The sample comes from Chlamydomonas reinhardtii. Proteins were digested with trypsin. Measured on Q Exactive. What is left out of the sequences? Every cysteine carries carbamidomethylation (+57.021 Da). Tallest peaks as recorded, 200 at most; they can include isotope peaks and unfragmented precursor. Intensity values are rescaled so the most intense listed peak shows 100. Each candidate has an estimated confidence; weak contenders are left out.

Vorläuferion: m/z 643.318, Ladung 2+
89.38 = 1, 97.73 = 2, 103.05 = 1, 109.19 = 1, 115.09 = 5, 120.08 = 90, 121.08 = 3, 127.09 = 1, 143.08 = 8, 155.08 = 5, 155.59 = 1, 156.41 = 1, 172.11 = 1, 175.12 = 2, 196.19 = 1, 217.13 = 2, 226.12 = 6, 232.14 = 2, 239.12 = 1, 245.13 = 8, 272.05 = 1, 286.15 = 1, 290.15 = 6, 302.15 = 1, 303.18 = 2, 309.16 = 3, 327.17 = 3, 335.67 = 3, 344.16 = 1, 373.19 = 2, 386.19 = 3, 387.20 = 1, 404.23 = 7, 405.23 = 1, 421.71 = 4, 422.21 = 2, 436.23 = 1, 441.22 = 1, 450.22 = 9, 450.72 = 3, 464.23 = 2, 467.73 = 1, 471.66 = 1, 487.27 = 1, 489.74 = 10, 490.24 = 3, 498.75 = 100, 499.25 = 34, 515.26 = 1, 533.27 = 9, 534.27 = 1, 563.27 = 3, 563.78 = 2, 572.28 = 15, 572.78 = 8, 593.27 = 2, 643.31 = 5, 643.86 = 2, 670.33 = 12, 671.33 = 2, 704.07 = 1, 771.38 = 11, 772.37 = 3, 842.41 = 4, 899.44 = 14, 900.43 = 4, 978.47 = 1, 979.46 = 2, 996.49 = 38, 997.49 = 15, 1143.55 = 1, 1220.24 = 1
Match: AAFPGATHETAGR
Match confidence: very strong
Bond coverage: 11 of 12
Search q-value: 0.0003
From protein: Uncharacterized protein (CHLRE_17g696550v5, A0A2K3CNM3)
Species: Chlamydomonas reinhardtii
Labelled peaks: 498.75 -> y10(2+), 120.08 -> immonium F, 996.49 -> y10, 499.25 -> y10(2+)+i, 997.49 -> y10+i, 572.28 -> y11(2+), 899.44 -> y9, 670.33 -> y6, 771.38 -> y7, 489.74 -> y10-18(2+), 450.22 -> y9(2+), 533.27 -> y5, 143.08 -> b2, 245.13 -> int. FP, 572.78 -> y11(2+)+i, 404.23 -> y4, 290.15 -> b3, 226.12 -> int. PGA, 643.31 -> prec(2+), 155.08 -> int. PG, 115.09 -> a2, 421.71 -> y8(2+), 842.41 -> y8, 490.24 -> y10-18(2+)+i, 386.19 -> y7(2+), 121.08 -> immonium F+i, 327.17 -> int. PGAT, 450.72 -> y9(2+)+i, 563.27 -> y11-18(2+), 335.67 -> y6(2+), 772.37 -> y7+i, 175.12 -> y1, 217.13 -> int. FP-28, 671.33 -> y6+i, 593.27 -> int. PGATHE, 563.78 -> y11-18(2+)+i, 464.23 -> int. PGATH, 232.14 -> y2, 373.19 -> int. AFPG, 979.46 -> y10-17, 303.18 -> y3, 422.21 -> y8(2+)+i, 978.47 -> y10-18, 515.26 -> b6, 302.15 -> int. FPG, 534.27 -> y5+i, 1143.55 -> y11, 286.15 -> y3-17, 127.09 -> int. PG-28, 487.27 -> a6, 387.20 -> b4, 441.22 -> y9-18(2+), 405.23 -> y4+i